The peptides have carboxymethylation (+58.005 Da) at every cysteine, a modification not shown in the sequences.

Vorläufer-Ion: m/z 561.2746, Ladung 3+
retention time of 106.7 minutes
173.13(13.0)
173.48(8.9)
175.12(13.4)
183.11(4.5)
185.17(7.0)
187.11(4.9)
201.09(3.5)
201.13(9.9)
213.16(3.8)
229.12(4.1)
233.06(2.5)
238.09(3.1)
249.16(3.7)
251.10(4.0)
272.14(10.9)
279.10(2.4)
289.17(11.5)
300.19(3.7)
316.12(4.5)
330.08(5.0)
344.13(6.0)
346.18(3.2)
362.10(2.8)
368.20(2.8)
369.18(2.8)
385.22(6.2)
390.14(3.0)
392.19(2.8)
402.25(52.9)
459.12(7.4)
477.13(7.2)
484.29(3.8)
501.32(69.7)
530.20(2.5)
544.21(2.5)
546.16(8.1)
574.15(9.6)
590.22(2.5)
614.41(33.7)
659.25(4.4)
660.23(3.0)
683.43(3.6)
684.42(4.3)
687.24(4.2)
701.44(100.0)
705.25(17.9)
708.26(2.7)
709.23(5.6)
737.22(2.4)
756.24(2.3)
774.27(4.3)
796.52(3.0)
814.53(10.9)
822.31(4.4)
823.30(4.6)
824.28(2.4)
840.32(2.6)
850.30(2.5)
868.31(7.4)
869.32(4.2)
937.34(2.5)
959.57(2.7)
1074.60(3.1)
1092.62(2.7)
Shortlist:
* (fo)-LSCAEDYLSLVLNR - 55%
* LS(fo)CAEDYLSLVLNR - 25%
The fragments leave the site open.
Precursor neutral mass: 1680.802 Da
Assigned peaks under the best match: y1 (175.12), y2 (289.17), y3 (402.25), y4 (501.32), y5 (614.41), y6 (701.44), y7 (814.53), y9 (1092.62), b2 (229.12), b3 (390.14), b5 (590.22), b6 (705.25), b7 (868.31), y2-NH3 (272.14), y3-NH3 (385.22), y4-NH3 (484.29), y6-H2O (683.43), y8-H2O (959.57), y9-H2O (1074.60), b6-H2O (687.24), b7-H2O (850.30), a2 (201.13), a7 (840.32), internal-LV-CO (185.17), internal-AE (201.09), internal-LV (213.16), internal-CA (233.06), internal-DY-CO (251.10), internal-DY (279.10), internal-SLV (300.19), internal-AED (316.12), internal-CAE (362.10), internal-DYL (392.19), internal-CAED (477.13)

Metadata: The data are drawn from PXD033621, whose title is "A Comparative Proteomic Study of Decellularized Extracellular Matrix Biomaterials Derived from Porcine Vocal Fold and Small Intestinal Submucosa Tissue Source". The sample originates from Sus scrofa. The sample: material: small intestinal submucosa; treatment: decellularized (commercial). For digestion, trypsin was used. These spectra were measured on Orbitrap Fusion.